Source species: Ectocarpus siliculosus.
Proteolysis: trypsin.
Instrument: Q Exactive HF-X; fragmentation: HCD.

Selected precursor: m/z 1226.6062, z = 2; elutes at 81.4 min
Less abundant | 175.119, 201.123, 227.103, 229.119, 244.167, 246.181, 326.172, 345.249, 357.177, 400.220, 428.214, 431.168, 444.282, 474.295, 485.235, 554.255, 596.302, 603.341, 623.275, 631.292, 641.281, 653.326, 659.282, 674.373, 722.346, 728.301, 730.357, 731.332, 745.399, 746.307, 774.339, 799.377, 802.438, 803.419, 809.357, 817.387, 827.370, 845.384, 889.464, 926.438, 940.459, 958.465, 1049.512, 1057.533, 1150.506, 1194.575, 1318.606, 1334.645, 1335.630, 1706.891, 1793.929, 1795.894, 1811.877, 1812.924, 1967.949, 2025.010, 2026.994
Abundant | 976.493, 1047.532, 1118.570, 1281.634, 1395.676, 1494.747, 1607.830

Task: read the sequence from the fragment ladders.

Precursor at m/z 1226.6062 and 2+, hence neutral mass 2451.198 Da.

y ions: C-terminus first, starting mass water plus a proton (19.018):
y2 246.181: +227.163 = possibly K + V (order not shown)
y3 345.249: +99.068 = V
y4 474.295: +129.046 = E
y5 603.341: +129.046 = E
y6 674.373: +71.032 = A
y? 802.438: +128.065 = possibly Q, or A + G (order not shown)
y? 889.464: +87.026 = S
y? 976.493: +87.029 = S
y? 1047.532: +71.039 = A
y? 1118.570: +71.038 = A
y? 1281.634: +163.064 = Y
y? 1395.676: +114.042 = N
y? 1494.747: +99.071 = V
y? 1607.830: +113.083 = L/I
y? 1706.891: +99.061 = V
y? 1793.929: +87.038 = S
y? 2025.010: +231.081 = possibly A + C(+57.02) (order not shown)
From the last y ion to the intact peptide (MH+): 427.20 = an unresolved gap

Stepping through the b ions from the N-terminus, beginning from a proton (1.007):
b2 229.119: +228.112 = possibly D + L/I, or E + V, or M + P (order not shown)
b? 357.177: +128.058 = possibly Q, or A + G (order not shown)
b? 428.214: +71.037 = A
b? 485.235: +57.021 = G
b? 659.282: +174.047 = possibly S + S
b? 746.307: +87.025 = S
b? 845.384: +99.077 = V
b? 958.465: +113.081 = L/I
b? 1057.533: +99.068 = V
b? 1334.645: +277.112 = possibly N + Y (order not shown)

Combined: {228.112}{128.058}AG{174.047}SVLVNYAASS{128.065}AEEV{227.163}. These steps give only the mass of each gap. L is written for L/I.

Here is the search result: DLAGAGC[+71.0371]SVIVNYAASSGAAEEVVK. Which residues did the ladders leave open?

DL accounts for the 228.112 gap (calc. 228.111).
AG accounts for the 128.058 gap (calc. 128.059).
C[+71.0371] accounts for the 174.047 gap (calc. 174.046).
GA accounts for the 128.065 gap (calc. 128.059).
VK accounts for the 227.163 gap (calc. 227.163).
Its calculated mass is 2451.195 Da, and the precursor gives 2451.198.

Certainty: 90%
Explained peaks:
a2: 201.123
b2: 229.119
y2: 246.181
y3: 345.249
b4: 357.177
a5: 400.220
b5: 428.214
y4: 474.295
b6: 485.235
y5: 603.341
a7: 631.292
b7: 659.282
y6: 674.373
b8-18: 728.301
b8: 746.307
y8: 802.438
a9: 817.387
b9-18: 827.370
b9: 845.384
y9: 889.464
b10-18: 940.459
b10: 958.465
y10: 976.493
y11: 1047.532
b11: 1057.533
y12: 1118.570
y13: 1281.634
b13: 1334.645
y14: 1395.676
y15: 1494.747
y16: 1607.830
y17: 1706.891
y18: 1793.929
y20: 2025.010